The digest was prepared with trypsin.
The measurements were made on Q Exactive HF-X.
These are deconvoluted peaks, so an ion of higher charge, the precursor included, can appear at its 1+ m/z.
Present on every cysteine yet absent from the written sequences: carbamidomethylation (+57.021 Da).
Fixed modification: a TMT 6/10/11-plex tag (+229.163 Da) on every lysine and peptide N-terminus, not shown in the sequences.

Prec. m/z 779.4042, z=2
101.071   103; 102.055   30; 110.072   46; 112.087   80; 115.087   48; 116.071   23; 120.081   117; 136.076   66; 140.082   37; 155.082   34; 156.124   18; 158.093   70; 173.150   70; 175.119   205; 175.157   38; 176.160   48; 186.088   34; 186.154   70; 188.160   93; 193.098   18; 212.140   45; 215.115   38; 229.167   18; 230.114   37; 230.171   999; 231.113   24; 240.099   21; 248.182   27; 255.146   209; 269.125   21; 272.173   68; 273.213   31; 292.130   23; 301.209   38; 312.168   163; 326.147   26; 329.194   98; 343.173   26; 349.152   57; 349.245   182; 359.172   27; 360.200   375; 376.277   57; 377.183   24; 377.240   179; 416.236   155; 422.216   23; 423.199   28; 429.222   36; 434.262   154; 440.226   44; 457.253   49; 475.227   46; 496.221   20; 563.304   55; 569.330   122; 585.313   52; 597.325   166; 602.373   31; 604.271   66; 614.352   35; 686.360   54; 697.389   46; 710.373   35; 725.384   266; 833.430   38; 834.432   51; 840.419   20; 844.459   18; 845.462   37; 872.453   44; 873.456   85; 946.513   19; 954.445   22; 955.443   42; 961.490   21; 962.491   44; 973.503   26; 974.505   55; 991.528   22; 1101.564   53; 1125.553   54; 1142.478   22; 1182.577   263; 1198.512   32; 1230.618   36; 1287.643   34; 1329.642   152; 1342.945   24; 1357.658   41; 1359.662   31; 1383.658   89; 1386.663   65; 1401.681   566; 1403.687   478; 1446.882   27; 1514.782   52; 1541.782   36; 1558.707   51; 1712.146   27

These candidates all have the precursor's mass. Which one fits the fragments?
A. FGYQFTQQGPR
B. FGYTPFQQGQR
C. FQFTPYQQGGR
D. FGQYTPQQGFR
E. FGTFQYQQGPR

It's A: FGYQFTQQGPR.

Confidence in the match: 99%
Marked peaks: immonium Q 101.07; immonium R-NH3 112.09; immonium F 120.08; immonium Y 136.08; y(1)-NH3 158.09; y(1) 175.12; intact tag 230.17; y(2)-NH3 255.15; y(2) 272.17; y(3)-NH3 312.17; y(3) 329.19; int(GYQ) 349.15; a(1) 349.25; int(QFT-H2O) 359.17; int(QFT) 377.18; b(1) 377.24; b(2) 434.26; y(4)-NH3 440.23; y(4) 457.25; int(GYQF) 496.22; a(3) 569.33; y(5) 585.31; b(3) 597.33; y(6) 686.36; a(4) 697.39; b(4) 725.38; y(7) 833.43; a(5) 844.46; b(5) 872.45; y(8) 961.49; b(6) 973.50; b(7) 1101.56